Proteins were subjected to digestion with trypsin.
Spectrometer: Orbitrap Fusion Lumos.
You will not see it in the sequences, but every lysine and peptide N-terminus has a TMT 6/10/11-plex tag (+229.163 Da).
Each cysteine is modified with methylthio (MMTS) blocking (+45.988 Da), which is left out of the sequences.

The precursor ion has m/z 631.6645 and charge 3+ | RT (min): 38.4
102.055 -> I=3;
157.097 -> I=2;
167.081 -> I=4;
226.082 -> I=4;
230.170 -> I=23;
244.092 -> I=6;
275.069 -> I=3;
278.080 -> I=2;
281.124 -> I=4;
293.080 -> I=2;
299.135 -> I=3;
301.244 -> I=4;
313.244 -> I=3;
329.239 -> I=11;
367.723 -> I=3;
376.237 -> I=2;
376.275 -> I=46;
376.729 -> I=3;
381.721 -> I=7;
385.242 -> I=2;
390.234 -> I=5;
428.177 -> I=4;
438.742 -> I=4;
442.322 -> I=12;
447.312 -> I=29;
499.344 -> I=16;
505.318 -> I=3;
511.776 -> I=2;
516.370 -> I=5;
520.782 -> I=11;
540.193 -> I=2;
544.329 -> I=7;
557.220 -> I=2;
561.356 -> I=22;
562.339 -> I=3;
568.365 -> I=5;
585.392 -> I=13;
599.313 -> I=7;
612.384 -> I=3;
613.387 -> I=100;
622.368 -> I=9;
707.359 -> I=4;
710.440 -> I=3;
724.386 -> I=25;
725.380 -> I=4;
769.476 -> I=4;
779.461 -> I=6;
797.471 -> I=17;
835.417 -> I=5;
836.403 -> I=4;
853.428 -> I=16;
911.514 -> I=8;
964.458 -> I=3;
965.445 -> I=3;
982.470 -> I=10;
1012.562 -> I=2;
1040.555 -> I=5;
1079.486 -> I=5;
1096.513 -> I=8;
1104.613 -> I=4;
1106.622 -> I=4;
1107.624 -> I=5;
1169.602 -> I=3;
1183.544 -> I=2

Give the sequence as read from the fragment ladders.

Precursor m/z = 631.6645, charge = 3+, neutral mass = 1891.972 Da.

The y series goes from the C-terminus, and its starting value is water plus a proton (19.018):
y1 376.275: +357.257 = K(+229.16)
y2 447.312: +71.037 = A
y3 561.356: +114.044 = N
y4 724.386: +163.030 = M(+31.99)
y5 853.428: +129.042 = E
y6 982.470: +129.042 = E
y7 1096.513: +114.043 = N
y8 1183.544: +87.031 = S
Delta mass, final y ion to intact peptide (MH+): 709.43 = residues left unassigned

b series, N-terminal residue first, counted from a proton (1.007):
b1 329.239: +328.232 = V with the terminal +229.16
b2 442.322: +113.083 = L/I
b3 499.344: +57.022 = G
b4 613.387: +114.043 = N
b5 710.440: +97.053 = P
b6 797.471: +87.031 = S
b7 911.514: +114.043 = N
b8 1040.555: +129.041 = E
b9 1169.602: +129.047 = E

It matches VLGNPSNEEM[+31.9898]NAK, which is 1891.972 Da by calculation. The mass differences alone cannot distinguish L from I.

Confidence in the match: 90%
Assigned peaks: 102.055 [imm E], 226.082 [internal NE-H2O], 230.170 [intact tag], 244.092 [internal NE], 275.069 [internal EM[+31.9898]-H2O], 278.080 [internal M[+31.9898]N], 281.124 [internal NPS-H2O], 293.080 [internal EM[+31.9898]], 299.135 [internal NPS], 301.244 [a1], 329.239 [b1], 376.275 [y1], 428.177 [internal PSNE], 442.322 [b2], 447.312 [y2], 499.344 [b3], 544.329 [y3-NH3], 557.220 [internal PSNEE], 561.356 [y3], 585.392 [a4], 613.387 [b4], 707.359 [y4-NH3], 710.440 [b5], 724.386 [y4], 769.476 [a6], 779.461 [b6-H2O], 797.471 [b6], 835.417 [y5-H2O], 836.403 [y5-NH3], 853.428 [y5], 911.514 [b7], 964.458 [y6-H2O], 965.445 [y6-NH3], 982.470 [y6], 1012.562 [a8], 1040.555 [b8], 1079.486 [y7-NH3], 1096.513 [y7], 1169.602 [b9], 1183.544 [y8]